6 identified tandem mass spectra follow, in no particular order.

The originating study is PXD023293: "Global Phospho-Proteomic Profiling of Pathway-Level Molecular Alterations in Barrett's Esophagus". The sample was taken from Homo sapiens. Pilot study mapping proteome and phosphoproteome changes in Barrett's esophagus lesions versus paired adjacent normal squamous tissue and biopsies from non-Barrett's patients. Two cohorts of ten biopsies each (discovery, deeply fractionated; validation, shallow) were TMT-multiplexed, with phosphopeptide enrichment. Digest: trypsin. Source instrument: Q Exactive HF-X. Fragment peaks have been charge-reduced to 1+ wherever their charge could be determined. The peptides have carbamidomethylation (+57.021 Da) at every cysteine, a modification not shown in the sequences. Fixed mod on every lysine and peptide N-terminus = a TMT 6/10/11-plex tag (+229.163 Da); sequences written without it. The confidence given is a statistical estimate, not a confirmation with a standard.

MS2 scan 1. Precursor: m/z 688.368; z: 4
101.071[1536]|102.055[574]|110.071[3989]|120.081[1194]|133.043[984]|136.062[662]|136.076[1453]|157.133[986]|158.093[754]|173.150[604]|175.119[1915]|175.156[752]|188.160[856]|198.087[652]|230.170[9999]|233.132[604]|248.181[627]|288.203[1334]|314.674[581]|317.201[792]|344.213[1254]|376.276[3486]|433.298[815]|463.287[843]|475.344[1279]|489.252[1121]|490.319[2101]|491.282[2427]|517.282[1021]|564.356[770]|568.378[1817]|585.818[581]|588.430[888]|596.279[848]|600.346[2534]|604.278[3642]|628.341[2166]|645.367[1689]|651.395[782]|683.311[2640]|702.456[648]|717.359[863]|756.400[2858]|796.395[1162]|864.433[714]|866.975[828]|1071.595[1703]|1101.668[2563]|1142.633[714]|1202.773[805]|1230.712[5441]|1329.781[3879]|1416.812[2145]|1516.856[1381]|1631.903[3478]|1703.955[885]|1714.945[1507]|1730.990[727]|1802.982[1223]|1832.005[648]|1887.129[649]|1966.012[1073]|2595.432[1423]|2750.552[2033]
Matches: {"NFHQYSVEGGKETLTPSELR": "90%"}
Theoretical neutral mass: 2749.4441 Da
Explained intensity: 36%
Marked peaks: 230.170 -> intact tag; 110.071 -> imm. H; 756.400 -> b4; 600.346 -> a3; 491.282 -> b2; 628.341 -> b3; 175.119 -> y1; 101.071 -> imm. Q; 136.076 -> imm. Y; 1516.856 -> y12; 288.203 -> y2; 344.213 -> b1; 120.081 -> imm. F; 463.287 -> a2; 158.093 -> y1-NH3; 1832.005 -> y15; 314.674 -> b3²⁺; 102.055 -> imm. E

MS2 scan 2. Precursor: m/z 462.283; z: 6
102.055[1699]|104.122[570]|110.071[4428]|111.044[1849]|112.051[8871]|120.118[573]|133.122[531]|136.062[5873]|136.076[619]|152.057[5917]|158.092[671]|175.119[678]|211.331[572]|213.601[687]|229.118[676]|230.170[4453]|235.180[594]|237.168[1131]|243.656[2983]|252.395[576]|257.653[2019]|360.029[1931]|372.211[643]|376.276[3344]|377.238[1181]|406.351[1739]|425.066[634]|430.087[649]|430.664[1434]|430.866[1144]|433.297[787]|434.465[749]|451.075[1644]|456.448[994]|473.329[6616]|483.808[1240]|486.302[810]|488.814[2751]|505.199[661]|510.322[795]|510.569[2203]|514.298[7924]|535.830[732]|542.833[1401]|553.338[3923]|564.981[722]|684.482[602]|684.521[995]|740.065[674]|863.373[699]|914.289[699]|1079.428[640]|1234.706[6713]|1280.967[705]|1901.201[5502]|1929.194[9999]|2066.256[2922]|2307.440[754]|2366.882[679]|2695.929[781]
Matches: {"KSQEGKPKEHTEPK": "90%"}
Theoretical neutral mass: 2767.6570 Da
Explained intensity: 32%
Marked peaks: 1929.194 -> b9; 473.329 -> y2; 1901.201 -> a9; 230.170 -> intact tag; 110.071 -> imm. H; 376.276 -> y1; 2066.256 -> b10; 102.055 -> imm. E; 237.168 -> y2²⁺

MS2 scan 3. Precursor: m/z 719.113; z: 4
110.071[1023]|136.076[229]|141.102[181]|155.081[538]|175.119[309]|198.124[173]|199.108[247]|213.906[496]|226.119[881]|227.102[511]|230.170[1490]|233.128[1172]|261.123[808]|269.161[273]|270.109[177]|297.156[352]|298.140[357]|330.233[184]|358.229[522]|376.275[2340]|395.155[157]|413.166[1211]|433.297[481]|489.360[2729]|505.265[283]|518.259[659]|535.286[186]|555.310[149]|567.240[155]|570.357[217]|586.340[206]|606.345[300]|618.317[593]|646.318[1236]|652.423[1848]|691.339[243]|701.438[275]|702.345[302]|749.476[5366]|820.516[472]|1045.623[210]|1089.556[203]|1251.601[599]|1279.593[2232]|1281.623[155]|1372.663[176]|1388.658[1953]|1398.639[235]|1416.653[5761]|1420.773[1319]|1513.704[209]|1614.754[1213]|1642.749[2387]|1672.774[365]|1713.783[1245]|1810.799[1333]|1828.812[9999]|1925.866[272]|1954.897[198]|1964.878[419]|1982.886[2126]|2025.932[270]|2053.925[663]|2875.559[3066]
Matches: {"YCRPESQEHPEADPGAAPYLK": "99%"}
Theoretical neutral mass: 2872.4220 Da
Explained intensity: 81%
Marked peaks: 1828.812 -> b13; 1416.653 -> b9; 749.476 -> y4; 489.360 -> y2; 1642.749 -> b11; 376.275 -> y1; 1279.593 -> b8; 1982.886 -> b15; 1388.658 -> a9; 652.423 -> y3; 230.170 -> intact tag; 1810.799 -> b13-H2O; 1713.783 -> b12; 1614.754 -> a11; 413.166 -> PEAD internal; 233.128 -> PY-CO internal; 110.071 -> imm. H; 226.119 -> PGA internal; 261.123 -> PY internal; 2053.925 -> b16; 1251.601 -> a8; 155.081 -> PG internal; 227.102 -> PE internal; 820.516 -> y5; 1964.878 -> b15-H2O; 298.140 -> PEA internal; 297.156 -> PGAA internal; 1925.866 -> b14; 2025.932 -> a16; 199.108 -> PE-CO internal; 1398.639 -> b9-H2O; 136.076 -> imm. Y; 1045.623 -> y8; 1513.704 -> b10; 1954.897 -> a15; 270.109 -> DPG internal; 567.240 -> PEADPG internal

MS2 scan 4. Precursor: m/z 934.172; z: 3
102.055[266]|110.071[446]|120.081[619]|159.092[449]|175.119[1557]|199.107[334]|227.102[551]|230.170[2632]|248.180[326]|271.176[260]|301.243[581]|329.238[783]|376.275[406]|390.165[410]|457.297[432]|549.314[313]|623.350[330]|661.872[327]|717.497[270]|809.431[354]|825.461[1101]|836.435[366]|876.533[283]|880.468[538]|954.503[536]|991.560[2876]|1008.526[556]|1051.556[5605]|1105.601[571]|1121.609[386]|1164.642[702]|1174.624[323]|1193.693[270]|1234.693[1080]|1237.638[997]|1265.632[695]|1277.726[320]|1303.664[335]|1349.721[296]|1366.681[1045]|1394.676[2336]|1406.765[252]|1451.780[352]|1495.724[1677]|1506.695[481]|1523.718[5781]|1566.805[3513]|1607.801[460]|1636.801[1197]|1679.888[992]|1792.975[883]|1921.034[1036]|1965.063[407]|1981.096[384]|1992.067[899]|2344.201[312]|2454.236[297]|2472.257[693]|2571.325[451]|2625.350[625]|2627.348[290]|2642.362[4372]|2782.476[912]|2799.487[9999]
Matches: {"VQSYEKEEDLLQAWSTFIR": "99%"}
Theoretical neutral mass: 2799.4849 Da
Explained intensity: 32%
Marked peaks: 1566.805 -> b9; 230.170 -> intact tag; 175.119 -> y1; 1234.693 -> y10; 1921.034 -> b12; 1679.888 -> b10; 1992.067 -> b13; 1792.975 -> b11; 329.238 -> b1; 2472.257 -> y18; 120.081 -> imm. F; 301.243 -> a1; 1008.526 -> y8; 880.468 -> y7; 1607.801 -> y13; 159.092 -> imm. W; 457.297 -> b2; 1965.063 -> y14; 1121.609 -> y9; 836.435 -> b5; 809.431 -> y6; 1451.780 -> b8; 623.350 -> y5; 661.872 -> b7²⁺; 2344.201 -> y17; 2454.236 -> y18-H2O; 1349.721 -> y11; 1193.693 -> b6; 102.055 -> imm. E; 271.176 -> y2-NH3

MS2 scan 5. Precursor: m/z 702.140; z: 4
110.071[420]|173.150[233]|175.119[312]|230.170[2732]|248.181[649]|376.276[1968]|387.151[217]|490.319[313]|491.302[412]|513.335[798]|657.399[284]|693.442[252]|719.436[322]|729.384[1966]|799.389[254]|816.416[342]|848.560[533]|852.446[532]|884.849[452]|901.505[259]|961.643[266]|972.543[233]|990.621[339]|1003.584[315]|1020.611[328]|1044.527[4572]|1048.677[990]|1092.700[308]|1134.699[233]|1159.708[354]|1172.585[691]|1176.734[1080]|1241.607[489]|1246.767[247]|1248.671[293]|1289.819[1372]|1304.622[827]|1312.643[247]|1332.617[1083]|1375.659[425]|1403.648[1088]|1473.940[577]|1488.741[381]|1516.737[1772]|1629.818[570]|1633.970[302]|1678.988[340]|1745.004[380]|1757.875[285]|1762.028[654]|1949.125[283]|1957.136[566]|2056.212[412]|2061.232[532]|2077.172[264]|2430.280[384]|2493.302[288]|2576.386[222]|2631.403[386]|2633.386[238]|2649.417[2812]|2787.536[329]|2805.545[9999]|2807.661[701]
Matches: {"GNRGDSIDQCALIQSIKDK": "99%"}
Theoretical neutral mass: 2804.5423 Da
Explained intensity: 71%
Marked peaks: 2805.545 -> parent; 1044.527 -> b8; 230.170 -> intact tag; 376.276 -> y1; 729.384 -> b5; 1516.737 -> b12; 1289.819 -> y7; 1403.648 -> b11; 1332.617 -> b10; 1176.734 -> y6; 1048.677 -> y5; 1304.622 -> a10; 1172.585 -> b9; 1762.028 -> y11; 1473.940 -> y9; 1629.818 -> b13; 848.560 -> y3; 1375.659 -> a11; 491.302 -> y2; 2430.280 -> b18; 1488.741 -> a12; 1745.004 -> y11-NH3; 1159.708 -> y6-NH3; 816.416 -> b6; 1633.970 -> y10; 1757.875 -> b14; 961.643 -> y4; 2077.172 -> y14; 799.389 -> b6-NH3; 693.442 -> y8-NH3²⁺

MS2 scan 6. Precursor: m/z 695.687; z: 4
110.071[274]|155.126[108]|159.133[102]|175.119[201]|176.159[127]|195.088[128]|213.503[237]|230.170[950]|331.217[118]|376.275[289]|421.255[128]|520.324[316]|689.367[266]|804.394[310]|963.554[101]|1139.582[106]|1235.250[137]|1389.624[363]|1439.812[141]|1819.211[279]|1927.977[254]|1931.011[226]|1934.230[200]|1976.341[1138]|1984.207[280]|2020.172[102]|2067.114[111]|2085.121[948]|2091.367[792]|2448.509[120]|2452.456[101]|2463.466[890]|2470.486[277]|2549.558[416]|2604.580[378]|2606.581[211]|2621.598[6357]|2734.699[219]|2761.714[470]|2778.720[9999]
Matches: {"TATADDKKLQSSLKK": "90%"}
Theoretical neutral mass: 2778.7193 Da
Explained intensity: 14%
Marked peaks: 1976.341 -> y9; 230.170 -> intact tag; 2091.367 -> y10; 804.394 -> b6; 376.275 -> y1; 689.367 -> b5; 331.217 -> b1